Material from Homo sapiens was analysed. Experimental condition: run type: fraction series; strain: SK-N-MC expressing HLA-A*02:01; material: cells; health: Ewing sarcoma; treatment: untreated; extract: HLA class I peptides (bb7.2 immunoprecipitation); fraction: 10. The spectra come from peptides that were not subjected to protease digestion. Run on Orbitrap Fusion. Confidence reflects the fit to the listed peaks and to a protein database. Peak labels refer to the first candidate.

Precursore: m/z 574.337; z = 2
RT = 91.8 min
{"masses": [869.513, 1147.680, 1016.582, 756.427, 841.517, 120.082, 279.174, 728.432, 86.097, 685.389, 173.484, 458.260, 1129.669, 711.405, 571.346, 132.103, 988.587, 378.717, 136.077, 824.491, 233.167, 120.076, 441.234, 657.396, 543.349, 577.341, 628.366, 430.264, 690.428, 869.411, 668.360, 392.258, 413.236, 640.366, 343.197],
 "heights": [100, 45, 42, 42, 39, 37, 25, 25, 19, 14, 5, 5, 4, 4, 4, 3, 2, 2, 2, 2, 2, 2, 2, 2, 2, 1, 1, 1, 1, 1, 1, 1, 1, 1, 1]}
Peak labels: b9 = 869.513 | p = 1147.680 | b10 = 1016.582 | b8 = 756.427 | a9 = 841.517 | immonium F = 120.082 | y2 = 279.174 | a8 = 728.432 | immonium L/I = 86.097 | b7 = 685.389 | b4 = 458.260 | b5 = 571.346 | y1 = 132.103 | a10 = 988.587 | b8++ = 378.717 | b4-NH3 = 441.234 | a7 = 657.396 | a5 = 543.349 | y6 = 577.341 | b6 = 628.366 | a4 = 430.264 | y7 = 690.428 | b7-NH3 = 668.360 | y3 = 392.258 | b7++ = 343.197
Putative peptide: RMAVIGGAIFL (99%)
Modified residues: none
Formula: C53H90N14O12S
Bond coverage: 7 of 10
Protein match: Claudin-1 (CLDN1, O95832)
Observed mass: 1146.659 Da